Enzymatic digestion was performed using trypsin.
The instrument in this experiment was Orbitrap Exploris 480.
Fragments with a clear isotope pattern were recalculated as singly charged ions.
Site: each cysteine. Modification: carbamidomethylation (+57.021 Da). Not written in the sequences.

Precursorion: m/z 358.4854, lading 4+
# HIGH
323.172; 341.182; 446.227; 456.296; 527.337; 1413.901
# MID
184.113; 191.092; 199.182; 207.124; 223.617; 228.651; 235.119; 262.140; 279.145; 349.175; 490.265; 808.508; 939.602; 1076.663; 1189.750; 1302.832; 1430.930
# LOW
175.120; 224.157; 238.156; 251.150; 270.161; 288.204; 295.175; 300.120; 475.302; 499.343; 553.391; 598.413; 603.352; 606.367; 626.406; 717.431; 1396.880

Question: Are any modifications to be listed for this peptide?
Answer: No, none.

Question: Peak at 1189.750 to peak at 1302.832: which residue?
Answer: Delta = 113.082; match: leucine or isoleucine (L/I) (residue mass 113.084).

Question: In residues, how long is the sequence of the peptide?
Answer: 12 residues in total.

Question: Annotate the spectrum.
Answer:
m/z 175.120: y1
m/z 288.204: y2
m/z 456.296: y4
m/z 228.651: y4++
m/z 939.602: y8
m/z 1076.663: y9
m/z 1189.750: y10
m/z 1302.832: y11
m/z 808.508: y7-H2O
m/z 475.302: b4-NH3
m/z 238.156: b4-NH3++
m/z 717.431: b6-NH3
m/z 1430.930: precursor

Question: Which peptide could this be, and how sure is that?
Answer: KLIHLEIKPAIR (firm)

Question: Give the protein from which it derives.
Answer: Dual specificity mitogen-activated protein kinase kinase 1 (MAP2K1, Q02750), residues 97 to 108 (not unique: other genes encoding it, 1).

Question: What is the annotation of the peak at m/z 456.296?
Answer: The annotation at m/z 456.296 is y4, which stands for the last 4 residues (PAIR), charge 1+.

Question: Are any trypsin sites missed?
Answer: Number missed: 1, directly after K1.

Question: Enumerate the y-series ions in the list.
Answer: y1, y2, y4, y8, y9, y10 and y11.